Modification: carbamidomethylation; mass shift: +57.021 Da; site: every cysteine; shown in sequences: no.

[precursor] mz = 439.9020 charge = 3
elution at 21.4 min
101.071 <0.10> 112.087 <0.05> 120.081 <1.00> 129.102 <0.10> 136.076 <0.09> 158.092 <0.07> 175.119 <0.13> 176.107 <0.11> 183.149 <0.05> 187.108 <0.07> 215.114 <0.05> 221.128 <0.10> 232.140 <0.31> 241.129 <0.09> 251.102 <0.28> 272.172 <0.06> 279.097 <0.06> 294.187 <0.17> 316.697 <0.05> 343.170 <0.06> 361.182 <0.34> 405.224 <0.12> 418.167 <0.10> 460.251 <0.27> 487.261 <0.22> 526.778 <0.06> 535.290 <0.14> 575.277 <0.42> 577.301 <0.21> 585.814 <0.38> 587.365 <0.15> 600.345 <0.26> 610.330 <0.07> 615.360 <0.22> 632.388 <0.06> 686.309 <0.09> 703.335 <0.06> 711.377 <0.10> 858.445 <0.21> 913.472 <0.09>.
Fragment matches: y_1 +R at 175.119; y_2 +G at 232.140; y_3 +E at 361.182; y_4 +V at 460.251; y_5 +D at 575.277; y_6 +Q at 703.335; y_8 +PL at 913.472; y_9^2 +R at 535.290; y_10^2 +T at 585.814; b_3 +FTR at 405.224; b_5 +PL at 615.360; b_7 +QD at 858.445; y_1-NH3 at 158.092; y_2-NH3 at 215.114; y_3-H2O at 343.170; y_6-NH3 at 686.309; y_9-NH3^2 at 526.778; y_10-NH3^2 at 577.301; a_2 at 221.128; a_5 at 587.365; Imm-Q at 101.071; Imm-R-NH3 at 112.087; Imm-F at 120.081
Leading candidate: FTRPLQDVEGR (near certain)
PTMs: none | Precursor error: +0.4 ppm | Matched intensity: 71% | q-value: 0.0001 | Source protein: Obscurin-like protein 1 (OBSL1, O75147) | Protein positions: 343-353 | Protein's organism: Homo sapiens | Residues whose order the peaks leave open: P4-L5

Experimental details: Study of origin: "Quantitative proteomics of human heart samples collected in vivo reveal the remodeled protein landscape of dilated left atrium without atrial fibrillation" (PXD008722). Origin (species): Homo sapiens. Sample details: material: right atrium biopsy; clinical group: mitral valve regurgitation; fraction: 8. The peptides come from proteins digested with trypsin. Data were collected with HCD fragmentation on Q Exactive.